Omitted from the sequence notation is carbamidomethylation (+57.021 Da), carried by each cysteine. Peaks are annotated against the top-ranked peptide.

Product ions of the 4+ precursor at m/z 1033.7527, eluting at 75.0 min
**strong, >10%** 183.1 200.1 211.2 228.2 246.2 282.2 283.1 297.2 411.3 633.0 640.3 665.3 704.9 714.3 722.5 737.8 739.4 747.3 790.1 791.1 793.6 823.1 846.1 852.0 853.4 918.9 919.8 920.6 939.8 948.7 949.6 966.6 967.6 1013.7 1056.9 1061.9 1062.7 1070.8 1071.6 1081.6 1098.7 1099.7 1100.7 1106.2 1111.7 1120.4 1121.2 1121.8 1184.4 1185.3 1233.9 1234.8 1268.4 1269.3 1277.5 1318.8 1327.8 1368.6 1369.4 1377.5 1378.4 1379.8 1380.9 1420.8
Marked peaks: {"246.2": "y2", "1098.7": "y10", "1379.8": "y13", "948.7": "b19++", "665.3": "b20+++", "1070.8": "b21++", "714.3": "b21+++", "1120.4": "b22++", "747.3": "b22+++", "1184.4": "b23++", "790.1": "b23+++", "1233.9": "b24++", "1277.5": "b25++", "852.0": "b25+++", "1377.5": "b27++", "228.2": "y2-H2O", "1081.6": "y10-NH3", "1099.7": "y10 M+1", "1380.9": "y13 M+1"}
Candidate: GPEDNQGQQAPHHQAGGEGPFVQVSVTPLAPGQQTQVNIN, fairly confident, 90%
Modified residues: none; Elemental formula: C176H271N55O61; Error: +0.5 ppm; Explained intensity: 42%; Bond coverage: 10 of 39; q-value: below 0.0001; Source protein: Alveolin domain containing intermediate filament IMC4 (ALV4, A0A125YPZ0); Residues: 413-452; Stretches of unproven order: G1-G19, V26-T27, P28-A30, P31-N38, I39-N40

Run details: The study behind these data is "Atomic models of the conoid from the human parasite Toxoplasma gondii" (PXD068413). The sample analysed here came from Toxoplasma gondii. Cleavage enzyme: trypsin. Instrument: Orbitrap Eclipse. Fragments were measured at unit resolution, so match them within 0.5 m/z.